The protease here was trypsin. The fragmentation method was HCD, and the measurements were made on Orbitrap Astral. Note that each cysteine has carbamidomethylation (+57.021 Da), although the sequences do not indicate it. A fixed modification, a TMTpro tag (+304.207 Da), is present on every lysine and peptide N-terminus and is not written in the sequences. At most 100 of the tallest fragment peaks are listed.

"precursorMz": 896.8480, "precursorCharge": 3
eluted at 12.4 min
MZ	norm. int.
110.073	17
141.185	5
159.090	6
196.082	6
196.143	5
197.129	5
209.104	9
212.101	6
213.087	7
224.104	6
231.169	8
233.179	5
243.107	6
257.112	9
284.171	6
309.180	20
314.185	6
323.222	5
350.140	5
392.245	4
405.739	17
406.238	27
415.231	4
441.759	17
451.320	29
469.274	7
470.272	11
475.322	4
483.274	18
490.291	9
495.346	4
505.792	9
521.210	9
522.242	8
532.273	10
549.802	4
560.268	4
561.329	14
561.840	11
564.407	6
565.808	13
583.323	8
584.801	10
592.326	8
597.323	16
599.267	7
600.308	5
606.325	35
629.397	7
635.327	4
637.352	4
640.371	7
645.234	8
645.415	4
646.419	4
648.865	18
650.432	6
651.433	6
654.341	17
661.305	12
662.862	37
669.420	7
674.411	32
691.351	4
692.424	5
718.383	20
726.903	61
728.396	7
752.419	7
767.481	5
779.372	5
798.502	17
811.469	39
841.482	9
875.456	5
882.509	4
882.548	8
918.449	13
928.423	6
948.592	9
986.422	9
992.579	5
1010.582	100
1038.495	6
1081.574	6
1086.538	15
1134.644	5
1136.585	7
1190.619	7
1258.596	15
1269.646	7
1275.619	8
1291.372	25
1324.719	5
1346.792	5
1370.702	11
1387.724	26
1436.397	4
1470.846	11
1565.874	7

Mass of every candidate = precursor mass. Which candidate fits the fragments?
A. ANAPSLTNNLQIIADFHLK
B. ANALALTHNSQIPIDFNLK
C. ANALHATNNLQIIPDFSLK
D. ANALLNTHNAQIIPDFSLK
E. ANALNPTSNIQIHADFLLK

ANALHATNNLQIIPDFSLK, option C. In terms of matched b and y ions, the counts are 4 for A, 5 for B, 18 for C, 13 for D and 5 for E.

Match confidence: 99%
What each peak is: y1 (451.32); y2 (564.41); y3 (651.43); y4 (798.50); y6 (1010.58); y6^2 (505.79); b2 (490.29); b3 (561.33); b4 (674.41); b5 (811.47); b5^2 (406.24); b6 (882.51); b6^2 (441.76); b9^2 (606.33); b10 (1324.72); b10^2 (662.86); b11^2 (726.90); b12 (1565.87); y6-H2O (992.58); y9-H2O (1346.79); b7-H2O^2 (483.27); b9-H2O^2 (597.32); b11-NH3^2 (718.38); a4 (646.42); int. HA (209.10); int. PD (213.09); int. NLQI (469.27); int. PDFSL (560.27); H immonium (110.07)